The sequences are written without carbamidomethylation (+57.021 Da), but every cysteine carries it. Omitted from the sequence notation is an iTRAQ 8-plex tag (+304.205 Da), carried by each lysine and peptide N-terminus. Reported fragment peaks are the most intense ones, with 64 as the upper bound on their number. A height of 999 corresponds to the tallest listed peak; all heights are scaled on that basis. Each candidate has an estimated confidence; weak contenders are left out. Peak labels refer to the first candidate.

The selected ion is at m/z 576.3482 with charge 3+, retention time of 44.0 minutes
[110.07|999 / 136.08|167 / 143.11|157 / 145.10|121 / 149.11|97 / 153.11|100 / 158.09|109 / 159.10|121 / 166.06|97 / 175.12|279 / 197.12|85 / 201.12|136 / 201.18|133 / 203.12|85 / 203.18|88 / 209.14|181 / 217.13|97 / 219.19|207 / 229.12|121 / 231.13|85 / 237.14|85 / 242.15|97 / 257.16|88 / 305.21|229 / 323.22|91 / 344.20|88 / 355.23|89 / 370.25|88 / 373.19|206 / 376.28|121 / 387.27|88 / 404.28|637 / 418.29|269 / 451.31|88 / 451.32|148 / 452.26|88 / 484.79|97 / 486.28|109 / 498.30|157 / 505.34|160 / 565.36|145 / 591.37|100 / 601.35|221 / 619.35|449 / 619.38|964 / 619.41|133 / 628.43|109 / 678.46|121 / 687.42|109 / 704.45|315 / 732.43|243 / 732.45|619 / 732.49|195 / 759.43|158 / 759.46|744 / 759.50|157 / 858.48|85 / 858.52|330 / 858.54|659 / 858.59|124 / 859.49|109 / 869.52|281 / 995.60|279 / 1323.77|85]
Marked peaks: 110.07 (imm(H)), 619.38 (b3), 759.46 (y6), 404.28 (b1), 732.45 (b4), 858.52 (y7), 869.52 (b5), 995.60 (y8), 175.12 (y1), 305.21 (tag ion), 601.35 (b3-H2O), 373.19 (int(MLQ)), 505.34 (b2), 498.30 (y8 2+), 376.28 (a1), 486.28 (int(MLQL)), 158.09 (y1-NH3), 628.43 (y5), 591.37 (a3), 484.79 (b6 2+), 344.20 (int(VML)), 370.25 (y3-NH3), 387.27 (y3), 257.16 (y2-NH3), 1323.77 (y11)
Likeliest peptide: VTNLHVMLQLVR (99%)
Elemental formula: C70[13C]7H135N22[15N]O19S; Calculated monoisotopic mass: 1726.0230 Da; Precursor error: -0.2 ppm; Share of listed intensity explained: 54%; From protein: General vesicular transport factor p115 (USO1, A0ABI7X9N0); Organism: Felis catus; Observed mass: 1726.023 Da; Residues the ladder does not order: L8-Q9, L10-V11

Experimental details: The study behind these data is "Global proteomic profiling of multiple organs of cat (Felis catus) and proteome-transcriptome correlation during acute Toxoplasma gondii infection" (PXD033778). Origin (species): Felis catus. Recorded for this sample: time: 7 days post-infection. Cleavage enzyme: trypsin. For these measurements the instrument was TripleTOF 5600.